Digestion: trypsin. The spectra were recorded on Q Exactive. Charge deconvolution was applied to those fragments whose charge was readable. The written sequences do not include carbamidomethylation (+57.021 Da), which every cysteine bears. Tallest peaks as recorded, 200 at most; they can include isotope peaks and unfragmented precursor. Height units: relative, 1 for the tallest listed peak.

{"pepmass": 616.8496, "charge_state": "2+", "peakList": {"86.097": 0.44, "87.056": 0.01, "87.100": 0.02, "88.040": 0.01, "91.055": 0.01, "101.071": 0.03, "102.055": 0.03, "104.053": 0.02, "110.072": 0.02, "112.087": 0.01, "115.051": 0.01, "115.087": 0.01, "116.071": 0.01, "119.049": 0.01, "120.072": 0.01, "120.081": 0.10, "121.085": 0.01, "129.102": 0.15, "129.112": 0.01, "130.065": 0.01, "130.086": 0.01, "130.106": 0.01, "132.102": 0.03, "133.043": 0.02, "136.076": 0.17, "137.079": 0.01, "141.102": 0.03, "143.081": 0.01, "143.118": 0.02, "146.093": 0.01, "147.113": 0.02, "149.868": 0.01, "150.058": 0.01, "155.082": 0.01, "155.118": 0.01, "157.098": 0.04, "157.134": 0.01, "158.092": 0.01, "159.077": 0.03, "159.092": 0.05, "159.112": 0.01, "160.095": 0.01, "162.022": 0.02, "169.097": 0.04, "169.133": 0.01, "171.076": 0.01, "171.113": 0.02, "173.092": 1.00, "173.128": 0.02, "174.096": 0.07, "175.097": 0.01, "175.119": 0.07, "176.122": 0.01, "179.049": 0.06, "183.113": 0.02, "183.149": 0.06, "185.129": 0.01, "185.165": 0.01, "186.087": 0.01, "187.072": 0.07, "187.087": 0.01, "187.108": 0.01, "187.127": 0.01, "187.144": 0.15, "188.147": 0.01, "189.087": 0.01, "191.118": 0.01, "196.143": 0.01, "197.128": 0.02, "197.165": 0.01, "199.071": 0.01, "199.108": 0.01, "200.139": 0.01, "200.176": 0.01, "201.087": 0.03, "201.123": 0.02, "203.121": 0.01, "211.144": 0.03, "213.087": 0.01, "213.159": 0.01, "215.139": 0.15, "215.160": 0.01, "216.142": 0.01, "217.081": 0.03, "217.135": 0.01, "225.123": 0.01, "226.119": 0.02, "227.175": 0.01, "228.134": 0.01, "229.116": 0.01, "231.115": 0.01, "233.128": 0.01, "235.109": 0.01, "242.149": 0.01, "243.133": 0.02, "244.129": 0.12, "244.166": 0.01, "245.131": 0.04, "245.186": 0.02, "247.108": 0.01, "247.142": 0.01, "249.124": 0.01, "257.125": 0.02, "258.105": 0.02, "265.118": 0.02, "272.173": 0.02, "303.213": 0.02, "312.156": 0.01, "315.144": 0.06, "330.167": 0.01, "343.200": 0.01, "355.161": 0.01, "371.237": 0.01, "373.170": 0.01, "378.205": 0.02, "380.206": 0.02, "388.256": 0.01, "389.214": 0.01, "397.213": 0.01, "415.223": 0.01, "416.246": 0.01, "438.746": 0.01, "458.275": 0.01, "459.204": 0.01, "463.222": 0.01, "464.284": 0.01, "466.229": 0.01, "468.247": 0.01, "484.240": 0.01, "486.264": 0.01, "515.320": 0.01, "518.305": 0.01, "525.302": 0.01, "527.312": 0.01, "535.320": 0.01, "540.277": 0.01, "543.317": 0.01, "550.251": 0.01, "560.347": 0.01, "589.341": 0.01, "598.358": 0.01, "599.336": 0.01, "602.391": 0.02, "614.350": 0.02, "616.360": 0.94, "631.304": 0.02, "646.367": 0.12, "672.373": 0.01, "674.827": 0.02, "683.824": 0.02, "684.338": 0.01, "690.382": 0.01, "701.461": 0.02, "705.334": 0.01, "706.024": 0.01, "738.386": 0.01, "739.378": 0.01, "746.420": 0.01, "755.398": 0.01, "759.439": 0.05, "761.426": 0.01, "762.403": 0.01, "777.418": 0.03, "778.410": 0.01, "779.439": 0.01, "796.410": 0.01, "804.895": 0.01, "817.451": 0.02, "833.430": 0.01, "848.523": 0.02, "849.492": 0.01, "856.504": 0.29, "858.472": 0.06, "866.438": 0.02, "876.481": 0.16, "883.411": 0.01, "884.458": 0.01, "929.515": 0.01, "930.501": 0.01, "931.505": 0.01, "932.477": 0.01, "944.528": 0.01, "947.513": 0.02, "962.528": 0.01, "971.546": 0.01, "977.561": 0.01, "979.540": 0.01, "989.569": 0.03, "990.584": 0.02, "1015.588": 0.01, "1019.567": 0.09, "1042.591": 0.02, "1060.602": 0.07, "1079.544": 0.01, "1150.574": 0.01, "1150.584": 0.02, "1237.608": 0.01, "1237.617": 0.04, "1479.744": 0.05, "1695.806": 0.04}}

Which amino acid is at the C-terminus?
Glycine, i.e. G.

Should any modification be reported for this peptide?
No modifications to list.

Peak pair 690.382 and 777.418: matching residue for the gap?
Peak-to-peak difference 87.036; matches serine (S), residue mass 87.032.

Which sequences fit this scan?
- KVDSLFSVIAPG - 0.99

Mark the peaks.
y2 (173.09), immonium L/I (86.10), b8 (876.48), y3 (244.13), immonium F (120.08), b10 (1060.60), y2 iso1 (174.10), b8-H2O (858.47), internal AP (169.10), y3 iso1 (245.13), b2-NH3 (211.14), b7 (777.42), b9 (989.57), internal AP-CO (141.10), internal SL (201.12), b7-H2O^2 (380.21), internal SL-CO (173.13), immonium L/I iso1 (87.10), b10-H2O (1042.59), internal SL-H2O (183.11), y3-H2O (226.12), b5 (543.32), b6 (690.38), b3 (343.20), internal DSLF (463.22), internal SV (187.11), internal IA-CO (157.13), b5-H2O (525.30), b6-H2O (672.37), internal VI-CO (185.17), b7^2 (389.21), immonium D (88.04), b9-H2O (971.55), immonium F iso1 (121.09), internal VI (213.16), internal IA (185.13), y2-H2O (155.08), a5 (515.32), internal FS (235.11), b8^2 (438.75), internal SV-CO (159.11), a2 (200.18)